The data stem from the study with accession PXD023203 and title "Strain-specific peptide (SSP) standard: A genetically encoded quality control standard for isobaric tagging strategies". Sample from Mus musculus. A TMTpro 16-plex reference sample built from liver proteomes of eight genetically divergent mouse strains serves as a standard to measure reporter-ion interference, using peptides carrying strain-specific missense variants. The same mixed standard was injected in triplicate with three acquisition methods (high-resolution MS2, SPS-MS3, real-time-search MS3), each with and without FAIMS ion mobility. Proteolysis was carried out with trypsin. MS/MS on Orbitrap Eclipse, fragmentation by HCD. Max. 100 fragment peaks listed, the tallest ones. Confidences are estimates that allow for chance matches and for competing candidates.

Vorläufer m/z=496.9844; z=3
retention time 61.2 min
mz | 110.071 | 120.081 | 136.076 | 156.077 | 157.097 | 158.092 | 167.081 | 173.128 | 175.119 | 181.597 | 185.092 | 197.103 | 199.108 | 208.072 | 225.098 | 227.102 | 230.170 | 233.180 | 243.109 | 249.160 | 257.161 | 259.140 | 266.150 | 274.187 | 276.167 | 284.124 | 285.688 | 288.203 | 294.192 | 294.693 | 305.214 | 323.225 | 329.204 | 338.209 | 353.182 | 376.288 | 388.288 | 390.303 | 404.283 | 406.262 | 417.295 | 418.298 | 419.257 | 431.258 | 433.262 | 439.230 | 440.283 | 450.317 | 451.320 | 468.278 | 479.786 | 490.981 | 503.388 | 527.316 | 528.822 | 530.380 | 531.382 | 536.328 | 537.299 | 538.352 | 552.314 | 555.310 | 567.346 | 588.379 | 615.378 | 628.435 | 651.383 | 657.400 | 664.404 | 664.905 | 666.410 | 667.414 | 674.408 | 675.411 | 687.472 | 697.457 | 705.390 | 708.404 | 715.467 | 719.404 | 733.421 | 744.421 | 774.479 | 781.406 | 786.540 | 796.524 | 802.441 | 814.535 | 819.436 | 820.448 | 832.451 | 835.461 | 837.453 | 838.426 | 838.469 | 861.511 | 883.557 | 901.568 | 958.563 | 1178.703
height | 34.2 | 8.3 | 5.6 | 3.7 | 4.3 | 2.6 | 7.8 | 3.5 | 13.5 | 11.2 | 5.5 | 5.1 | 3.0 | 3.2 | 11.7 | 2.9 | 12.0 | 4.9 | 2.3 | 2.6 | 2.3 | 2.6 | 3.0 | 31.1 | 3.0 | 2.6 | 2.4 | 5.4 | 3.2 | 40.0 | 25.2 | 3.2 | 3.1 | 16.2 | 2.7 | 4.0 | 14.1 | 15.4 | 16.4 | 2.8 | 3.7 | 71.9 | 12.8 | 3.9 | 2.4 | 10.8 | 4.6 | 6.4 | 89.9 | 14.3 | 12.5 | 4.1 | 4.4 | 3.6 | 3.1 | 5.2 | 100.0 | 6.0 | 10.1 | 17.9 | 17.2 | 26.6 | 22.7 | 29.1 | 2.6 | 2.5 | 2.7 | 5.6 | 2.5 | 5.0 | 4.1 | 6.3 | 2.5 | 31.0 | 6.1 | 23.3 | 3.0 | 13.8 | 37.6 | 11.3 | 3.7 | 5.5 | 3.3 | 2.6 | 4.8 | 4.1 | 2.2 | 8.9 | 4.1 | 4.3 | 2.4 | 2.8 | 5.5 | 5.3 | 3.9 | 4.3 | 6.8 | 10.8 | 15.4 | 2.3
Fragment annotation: y1 +K[TMTpro] at 451.320, y2 +H at 588.379, y2(2+) at 294.693, y3 +S at 675.411, y3(2+) at 338.209, y4 +V at 774.479, y5 +S at 861.511, y5(2+) at 431.258, y6 +P at 958.563, y6(2+) at 479.786, y7(2+) +L at 536.328, b1 +[TMTpro]-I at 418.298, b2 +L at 531.382, b3 +P at 628.435, b4 +S at 715.467, b5 +V at 814.535, b6 +S at 901.568, y3-18 at 657.400, y3-18(2+) at 329.204, b4-18 at 697.457, b5-18 at 796.524, b6-18 at 883.557, a1 at 390.303, a2 at 503.388, a4 at 687.472, a5 at 786.540, prec-18(3+) at 490.981, internal PS-28 at 157.097, internal PS-18 at 167.081, internal PS at 185.092, internal SH-28 at 197.103, internal SH at 225.098, H immonium at 110.071, intact tag at 305.214
Peptide call: [TMTpro]-ILPSVSHK[TMTpro] (firm)
Elemental formula: C56[13C]14H119N13[15N]4O17
Share of listed intensity explained: 60%
Protein: Homogentisate 1,2-dioxygenase (Hgd, O09173)
Protein's organism: Mus musculus
Order taken from the database: none